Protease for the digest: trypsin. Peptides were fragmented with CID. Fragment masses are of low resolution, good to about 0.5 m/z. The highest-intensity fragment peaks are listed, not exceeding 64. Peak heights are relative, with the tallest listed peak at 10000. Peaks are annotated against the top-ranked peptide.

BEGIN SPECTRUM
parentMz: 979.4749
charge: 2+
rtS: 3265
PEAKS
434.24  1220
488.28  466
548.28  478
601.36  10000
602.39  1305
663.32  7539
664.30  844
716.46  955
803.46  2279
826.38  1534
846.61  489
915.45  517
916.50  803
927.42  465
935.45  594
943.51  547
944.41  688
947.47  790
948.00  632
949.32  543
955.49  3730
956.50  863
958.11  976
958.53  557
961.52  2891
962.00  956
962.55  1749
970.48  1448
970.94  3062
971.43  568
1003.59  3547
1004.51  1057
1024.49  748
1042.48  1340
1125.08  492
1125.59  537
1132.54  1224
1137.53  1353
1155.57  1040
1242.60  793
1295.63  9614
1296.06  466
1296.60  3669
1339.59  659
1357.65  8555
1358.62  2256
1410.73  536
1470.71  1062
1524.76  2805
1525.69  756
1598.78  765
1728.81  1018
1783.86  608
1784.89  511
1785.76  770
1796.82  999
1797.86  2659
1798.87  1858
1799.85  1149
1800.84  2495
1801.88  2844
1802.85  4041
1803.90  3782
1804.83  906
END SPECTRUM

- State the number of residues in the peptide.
  Length: 14 residues.

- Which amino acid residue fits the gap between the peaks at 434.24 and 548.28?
  The step is 114.04; asparagine (N) has residue mass 114.04 and matches it.

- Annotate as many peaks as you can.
  601.36	y5
1295.63	y11
1357.65	b9
663.32	b3
955.49	b5
1003.59	y9
1524.76	y13
803.46	y7
1358.62	b9 isotope
826.38	b4
970.48	precursor-H2O++
1137.53	b7-H2O
1042.48	b6
602.39	y5 isotope
1132.54	y10
434.24	b1
1470.71	b10
1004.51	y9 isotope
1155.57	b7
716.46	y6
956.50	b5 isotope
664.30	b3 isotope
916.50	y8
1242.60	b8
1598.78	b11
1525.69	y13 isotope
1024.49	b6-H2O
1339.59	b9-H2O
1783.86	b13
1410.73	y12
1784.89	b13 isotope
548.28	b2
488.28	y4
927.42	a5

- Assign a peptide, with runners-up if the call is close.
  (tmtpro)-ENDYESISDLQQGR, probability 99%